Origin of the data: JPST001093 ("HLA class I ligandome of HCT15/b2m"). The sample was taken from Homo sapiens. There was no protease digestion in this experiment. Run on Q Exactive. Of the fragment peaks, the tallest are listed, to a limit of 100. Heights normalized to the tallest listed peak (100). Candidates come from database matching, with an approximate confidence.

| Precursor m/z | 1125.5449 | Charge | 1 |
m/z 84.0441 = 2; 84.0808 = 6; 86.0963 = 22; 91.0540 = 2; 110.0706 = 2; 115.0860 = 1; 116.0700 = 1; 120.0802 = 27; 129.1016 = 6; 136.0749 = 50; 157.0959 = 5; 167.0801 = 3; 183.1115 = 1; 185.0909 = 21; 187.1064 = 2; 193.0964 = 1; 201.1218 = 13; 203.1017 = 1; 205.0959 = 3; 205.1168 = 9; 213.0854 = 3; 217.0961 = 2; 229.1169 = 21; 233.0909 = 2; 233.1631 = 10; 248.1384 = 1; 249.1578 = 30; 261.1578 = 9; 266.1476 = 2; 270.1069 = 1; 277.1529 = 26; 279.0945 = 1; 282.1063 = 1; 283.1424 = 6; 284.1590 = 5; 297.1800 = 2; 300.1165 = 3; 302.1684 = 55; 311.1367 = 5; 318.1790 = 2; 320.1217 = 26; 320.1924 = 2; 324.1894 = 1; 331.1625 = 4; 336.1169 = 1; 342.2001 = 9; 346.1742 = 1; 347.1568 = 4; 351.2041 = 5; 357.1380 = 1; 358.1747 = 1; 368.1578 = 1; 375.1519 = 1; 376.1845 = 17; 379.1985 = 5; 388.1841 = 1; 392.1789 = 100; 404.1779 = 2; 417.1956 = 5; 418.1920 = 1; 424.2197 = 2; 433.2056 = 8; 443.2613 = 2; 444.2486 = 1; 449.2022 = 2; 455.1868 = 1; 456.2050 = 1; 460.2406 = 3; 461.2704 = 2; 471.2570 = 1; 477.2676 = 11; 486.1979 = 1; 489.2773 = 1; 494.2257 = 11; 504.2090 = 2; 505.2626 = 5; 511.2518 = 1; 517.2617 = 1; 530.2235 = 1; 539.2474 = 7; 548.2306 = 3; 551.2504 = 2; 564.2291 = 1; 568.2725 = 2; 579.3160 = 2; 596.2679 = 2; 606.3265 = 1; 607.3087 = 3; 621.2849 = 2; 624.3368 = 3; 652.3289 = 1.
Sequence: YLDLFGDPSV
Confidence in the match: high, 99%
PTMs: none; Elemental formula: C53H76N10O17; From protein: Farnesyl pyrophosphate synthase (FDPS, P14324); Residues: 311-320; Precursor neutral mass: 1124.538 Da
Peak assignments: Imm-L/I (86.0963), Imm-F (120.0802), Imm-Y (136.0749), PS-CO internal (157.0959), PS-H2O internal (167.0801), PS internal (185.0909), y2-H2O (187.1064), LD-CO internal (201.1218), FG internal (205.0959), y2 (205.1168), DP internal (213.0854), LD internal (229.1169), LF-CO internal (233.1631), a2 (249.1578), LF internal (261.1578), GDP internal (270.1069), b2 (277.1529), DPS-H2O internal (282.1063), y3-H2O (284.1590), DPS internal (300.1165), y3 (302.1684), LFG internal (318.1790), FGD internal (320.1217), LDL internal (342.2001), GDPS internal (357.1380), DLF internal (376.1845), b3 (392.1789), y4 (417.1956), DLFG internal (433.2056), y5-H2O (456.2050), a4 (477.2676), b4 (505.2626), y6 (621.2849), a5 (624.3368), b5 (652.3289)